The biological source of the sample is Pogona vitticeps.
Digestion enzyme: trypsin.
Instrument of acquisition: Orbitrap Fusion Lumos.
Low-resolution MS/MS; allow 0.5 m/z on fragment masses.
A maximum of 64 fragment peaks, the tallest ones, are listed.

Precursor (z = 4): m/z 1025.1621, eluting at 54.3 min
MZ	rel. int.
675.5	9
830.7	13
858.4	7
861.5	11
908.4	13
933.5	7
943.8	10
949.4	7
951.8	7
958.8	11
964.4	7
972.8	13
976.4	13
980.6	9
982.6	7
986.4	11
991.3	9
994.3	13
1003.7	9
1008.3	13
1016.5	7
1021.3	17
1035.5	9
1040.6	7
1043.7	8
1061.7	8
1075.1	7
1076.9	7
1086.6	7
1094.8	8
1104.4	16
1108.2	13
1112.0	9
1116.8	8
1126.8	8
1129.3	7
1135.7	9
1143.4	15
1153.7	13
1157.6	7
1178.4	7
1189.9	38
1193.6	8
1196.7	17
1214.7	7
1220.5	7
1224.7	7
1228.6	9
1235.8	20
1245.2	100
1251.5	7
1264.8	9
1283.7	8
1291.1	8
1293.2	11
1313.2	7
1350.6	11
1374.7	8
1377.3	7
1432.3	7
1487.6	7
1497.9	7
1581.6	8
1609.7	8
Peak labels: 1040.6 y8; 994.3 y17²⁺; 1196.7 y21²⁺; 1245.2 y22²⁺; 830.7 y22³⁺; 1374.7 y24²⁺; 1432.3 y25²⁺; 1497.9 y26²⁺; 675.5 b6; 861.5 b7; 1104.4 b9; 1235.8 b10; 1350.6 b11; 1609.7 b13; 1251.5 y10-H2O; 1086.6 b9-H2O; 976.4 b8 or b17²⁺
Suggested sequence: RC[+57.0215]TGSLWDQMDC[+57.0215]VPSGTC[+57.0215]AVSQDC[+57.0215]GNDFRC[+57.0215]EESGR
Conf.: probable, 90%
Modifications: carbamidomethylation on C2, carbamidomethylation on C12, carbamidomethylation on C18, carbamidomethylation on C24 and carbamidomethylation on C30
Elemental formula: C160H249N53O62S6
Mass error: -2.2 ppm
Intensity explained: 38%
Backbone bonds with an ion: 9 of 34
Protein: Complement component C8 alpha chain (C8A, A0A6J0TES6)
Residues: 88-122
Organism: Pogona vitticeps
Order not shown by the fragments: R1-L6, D8-Q9, C12-V13, S15-C18, A19-D27, F28-R35